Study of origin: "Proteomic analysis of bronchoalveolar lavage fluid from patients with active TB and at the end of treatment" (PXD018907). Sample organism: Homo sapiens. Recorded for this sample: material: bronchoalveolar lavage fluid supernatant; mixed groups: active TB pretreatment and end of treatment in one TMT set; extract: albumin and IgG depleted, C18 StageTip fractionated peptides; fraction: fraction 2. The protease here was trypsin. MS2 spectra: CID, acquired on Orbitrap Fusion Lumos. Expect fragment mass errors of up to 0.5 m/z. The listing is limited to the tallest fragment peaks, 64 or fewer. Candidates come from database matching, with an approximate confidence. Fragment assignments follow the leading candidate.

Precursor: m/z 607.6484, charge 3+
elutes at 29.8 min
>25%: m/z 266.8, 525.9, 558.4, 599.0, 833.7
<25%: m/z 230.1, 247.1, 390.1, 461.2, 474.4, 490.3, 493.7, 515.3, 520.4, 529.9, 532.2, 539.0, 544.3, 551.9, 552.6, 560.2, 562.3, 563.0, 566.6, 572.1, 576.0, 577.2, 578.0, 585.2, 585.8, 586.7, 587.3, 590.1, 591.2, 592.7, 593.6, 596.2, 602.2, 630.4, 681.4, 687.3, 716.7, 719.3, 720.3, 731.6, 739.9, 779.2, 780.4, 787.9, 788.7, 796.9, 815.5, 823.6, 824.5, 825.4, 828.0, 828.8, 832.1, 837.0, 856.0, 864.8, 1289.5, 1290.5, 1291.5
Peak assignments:
- 266.8: y2²⁺
- 390.1: b1
- 461.2: b2
- 474.4: b6²⁺
- 515.3: y2-NH3
- 532.2: y2
- 551.9: y7²⁺
- 562.3: a3
- 572.1: b3-H2O
- 590.1: b3
- 591.2: b3+i
- 630.4: y3-NH3
- 716.7: y10²⁺
- 719.3: b4
- 720.3: b4+i
- 833.7: b5
- 1289.5: b9
Interpretation: [+229.1629]-C[+57.0215]AEENNQVDK[+229.1629]R [0.99]
Mods: a TMT 6/10/11-plex tag on the N-terminus, carbamidomethylation on C1 and a TMT 6/10/11-plex tag on K10 | Calculated mass: 1819.9252 Da | Error: -1.0 ppm | Bond coverage: 7 of 10 | Organism: Homo sapiens | Stretches of unproven order: Q7-D9, K10-R11